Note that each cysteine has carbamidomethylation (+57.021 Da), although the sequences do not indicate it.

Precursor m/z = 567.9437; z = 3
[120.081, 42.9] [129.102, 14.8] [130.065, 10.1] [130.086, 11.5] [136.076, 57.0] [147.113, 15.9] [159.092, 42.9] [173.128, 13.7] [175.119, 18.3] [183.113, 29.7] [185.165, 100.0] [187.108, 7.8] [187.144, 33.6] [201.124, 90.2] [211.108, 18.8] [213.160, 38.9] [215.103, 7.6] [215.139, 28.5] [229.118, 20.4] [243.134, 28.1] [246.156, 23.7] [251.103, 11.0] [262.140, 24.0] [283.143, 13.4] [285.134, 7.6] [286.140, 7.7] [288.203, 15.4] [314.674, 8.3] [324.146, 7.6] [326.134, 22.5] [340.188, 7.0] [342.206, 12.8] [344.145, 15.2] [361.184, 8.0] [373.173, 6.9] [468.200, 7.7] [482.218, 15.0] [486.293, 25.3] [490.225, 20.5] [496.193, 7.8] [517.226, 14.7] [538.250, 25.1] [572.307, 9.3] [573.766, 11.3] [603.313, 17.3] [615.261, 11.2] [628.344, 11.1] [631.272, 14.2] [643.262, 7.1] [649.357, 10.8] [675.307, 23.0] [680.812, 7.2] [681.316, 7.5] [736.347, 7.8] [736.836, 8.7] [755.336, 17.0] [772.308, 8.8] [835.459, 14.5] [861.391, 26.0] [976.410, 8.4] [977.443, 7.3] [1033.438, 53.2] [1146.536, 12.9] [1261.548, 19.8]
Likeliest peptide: VLEVDIGDWHFEDK [almost certain, 99%]
PTMs: none; Calculated mass: 1700.8046 Da; Share of listed intensity explained: 63%; Cleavages seen: 11 of 13; Residues the ladder does not order: V1-L2, F11-E12
Ions assigned: [(147.113, "y1"), (262.140, "y2"), (538.250, "y4"), (675.307, "y5"), (861.391, "y6"), (976.410, "y7"), (1033.438, "y8"), (517.226, "y8(2+)"), (573.766, "y9(2+)"), (1261.548, "y10"), (631.272, "y10(2+)"), (680.812, "y11(2+)"), (213.160, "b2"), (342.206, "b3"), (129.102, "y1-H2O"), (130.086, "y1-NH3"), (373.173, "y3-H2O"), (185.165, "a2"), (187.108, "internal-VD-CO"), (201.124, "internal-EV-CO"), (211.108, "internal-EV-H2O"), (215.103, "internal-VD"), (215.139, "internal-LE-CO"), (229.118, "internal-EV"), (243.134, "internal-LE"), (285.134, "internal-HF"), (286.140, "internal-DIG"), (324.146, "internal-WH"), (326.134, "internal-EVD-H2O"), (344.145, "internal-EVD"), (496.193, "internal-GDWH"), (120.081, "immonium F"), (159.092, "immonium W"), (681.316, "y11(2+) isotope")]

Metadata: The runs appear to be proteomic (1 µg total) injections of what may be sand samples, possibly extracted with acetic acid. They fall into two groups (e1 and e2) with three runs each. Digestion was done with trypsin. Fragmentation by HCD.